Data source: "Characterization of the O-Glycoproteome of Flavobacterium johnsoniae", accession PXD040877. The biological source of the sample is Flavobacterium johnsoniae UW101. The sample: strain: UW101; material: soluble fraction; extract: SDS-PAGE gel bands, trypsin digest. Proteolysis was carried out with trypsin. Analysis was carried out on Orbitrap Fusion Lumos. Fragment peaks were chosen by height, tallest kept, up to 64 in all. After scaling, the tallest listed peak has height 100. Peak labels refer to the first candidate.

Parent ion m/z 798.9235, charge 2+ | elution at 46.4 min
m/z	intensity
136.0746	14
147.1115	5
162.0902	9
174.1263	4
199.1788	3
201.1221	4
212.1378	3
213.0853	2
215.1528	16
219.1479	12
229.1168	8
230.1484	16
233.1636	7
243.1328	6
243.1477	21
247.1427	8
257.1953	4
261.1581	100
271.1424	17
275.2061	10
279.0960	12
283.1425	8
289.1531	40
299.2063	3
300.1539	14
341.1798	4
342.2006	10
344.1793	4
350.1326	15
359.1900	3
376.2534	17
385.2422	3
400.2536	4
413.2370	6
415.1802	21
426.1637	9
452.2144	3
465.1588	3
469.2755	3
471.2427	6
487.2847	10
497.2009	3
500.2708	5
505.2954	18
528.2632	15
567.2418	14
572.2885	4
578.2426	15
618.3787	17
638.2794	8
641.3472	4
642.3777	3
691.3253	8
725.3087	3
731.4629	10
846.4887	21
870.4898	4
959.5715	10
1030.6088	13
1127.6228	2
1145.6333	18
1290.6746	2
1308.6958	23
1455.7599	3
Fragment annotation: Y immonium at 136.0746, y1 at 147.1115, ID-CO internal at 201.1221, TK-H2O internal at 212.1378, ID internal at 229.1168, TK internal at 230.1484, IE internal at 243.1328, y2-H2O at 257.1953, a2 at 261.1581, b2-H2O at 271.1424, y2 at 275.2061, YD internal at 279.0960, b2 at 289.1531, DAI internal at 300.1539, ETK-H2O internal at 341.1798, IDI internal at 342.2006, IET internal at 344.1793, YDA internal at 350.1326, ETK internal at 359.1900, y3 at 376.2534, AIDI internal at 413.2370, DAID internal at 415.1802, FYD internal at 426.1637, b3 at 452.2144, DIIE internal at 471.2427, y4-H2O at 487.2847, FYDA internal at 497.2009, y4 at 505.2954, b4 at 567.2418, y5 at 618.3787, b5 at 638.2794, y6 at 731.4629, y7 at 846.4887, y8 at 959.5715, y9 at 1030.6088, y10-H2O at 1127.6228, y10 at 1145.6333, y11 at 1308.6958, y12 at 1455.7599
Proposed sequence: (+42.01)-VFYDAIDIIETKK (prob. 0.85); alternatively other (prob. 0.15)
PTMs: acetylation on the N-terminus
Formula: C75H117N15O23
Calculated monoisotopic mass: 1595.8447 Da
Precursor mass error: -7.7 ppm
Intensity explained: 76%
Backbone bonds with an ion: 12 of 12
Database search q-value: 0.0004
Protein: Small ribosomal subunit protein uS7 (rpsG, A5FMY4)
Protein positions: 41-53
Protein's organism: Flavobacterium johnsoniae
Order not shown by the fragments: none